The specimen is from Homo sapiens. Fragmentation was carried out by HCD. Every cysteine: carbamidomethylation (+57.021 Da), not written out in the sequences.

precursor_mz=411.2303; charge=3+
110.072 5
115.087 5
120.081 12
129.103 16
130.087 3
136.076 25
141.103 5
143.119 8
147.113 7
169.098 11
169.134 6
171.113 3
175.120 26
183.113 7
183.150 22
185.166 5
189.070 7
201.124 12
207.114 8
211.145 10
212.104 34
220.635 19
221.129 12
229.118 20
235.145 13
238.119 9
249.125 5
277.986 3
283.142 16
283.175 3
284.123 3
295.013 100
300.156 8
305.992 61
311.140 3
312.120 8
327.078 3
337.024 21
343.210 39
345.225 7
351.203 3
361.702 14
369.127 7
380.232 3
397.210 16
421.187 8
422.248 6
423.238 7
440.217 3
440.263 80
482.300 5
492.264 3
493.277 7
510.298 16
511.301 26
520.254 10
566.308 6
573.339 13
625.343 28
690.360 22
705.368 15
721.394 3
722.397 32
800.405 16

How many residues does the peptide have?
Length: 12 residues.

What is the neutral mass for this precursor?
1230.669 Da, i.e. (m/z − 1.00728) × 3.

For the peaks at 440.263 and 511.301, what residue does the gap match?
The spacing of 71.038 matches alanine (A), whose residue mass is 71.037.

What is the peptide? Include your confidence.
LDAPIPNAPPAR (fairly confident, 90%)

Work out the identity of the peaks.
175.120 is y1, 201.124 is a2, 220.635 is y4++, 229.118 is b2, 283.142 is int(PNA), 284.123 is int(DAP), 300.156 is b3, 343.210 is y3, 361.702 is y7++, 397.210 is b4, 423.238 is y4-NH3, 440.263 is y4, 482.300 is a5, 493.277 is int(PIPNA), 510.298 is b5, 511.301 is y5, 625.343 is y6, 705.368 is y7-NH3, 721.394 is b7, 722.397 is y7

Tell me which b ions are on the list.
b2, b3, b4, b5 and b7.

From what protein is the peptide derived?
Cell division cycle protein 20 homolog (CDC20, Q12834), residues 16 to 27.